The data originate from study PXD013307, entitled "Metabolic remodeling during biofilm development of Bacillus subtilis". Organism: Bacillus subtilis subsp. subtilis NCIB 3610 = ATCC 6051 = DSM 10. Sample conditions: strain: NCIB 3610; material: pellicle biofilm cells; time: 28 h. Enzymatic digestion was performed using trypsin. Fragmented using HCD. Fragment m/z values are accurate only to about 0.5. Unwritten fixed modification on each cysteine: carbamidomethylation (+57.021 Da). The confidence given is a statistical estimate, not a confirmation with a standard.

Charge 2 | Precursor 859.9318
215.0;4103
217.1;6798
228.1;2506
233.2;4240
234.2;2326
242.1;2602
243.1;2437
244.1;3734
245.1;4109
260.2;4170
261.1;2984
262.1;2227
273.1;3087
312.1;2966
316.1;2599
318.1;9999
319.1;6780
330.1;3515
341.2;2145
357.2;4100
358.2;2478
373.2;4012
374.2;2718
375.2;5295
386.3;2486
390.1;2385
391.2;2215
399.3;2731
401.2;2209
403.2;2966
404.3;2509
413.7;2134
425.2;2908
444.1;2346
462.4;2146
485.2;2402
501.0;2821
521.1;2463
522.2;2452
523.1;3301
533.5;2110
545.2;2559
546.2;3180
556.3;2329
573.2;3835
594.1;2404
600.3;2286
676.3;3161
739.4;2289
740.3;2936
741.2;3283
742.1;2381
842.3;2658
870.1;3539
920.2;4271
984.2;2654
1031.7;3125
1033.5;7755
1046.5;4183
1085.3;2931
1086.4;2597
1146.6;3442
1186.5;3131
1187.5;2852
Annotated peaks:
260.2 y2
375.2 y3
676.3 y6
403.2 y7++
920.2 y8
1033.5 y9
1146.6 y10
217.1 b2
330.1 b3
444.1 b4
573.2 b5
242.1 y2-H2O
312.1 b3-H2O
556.3 b5-NH3
545.2 y5 or a5
Suggested sequence: SELNEIIDEMGIDIK (very high)
Mods: none
Calculated monoisotopic mass: 1717.8444 Da
Error: +2.7 ppm
Share of listed intensity explained: 28%
Protein match: Uncharacterized ATP-dependent helicase YprA (yprA, P50830)
Location: 117-131
Precursor neutral mass: 1717.849 Da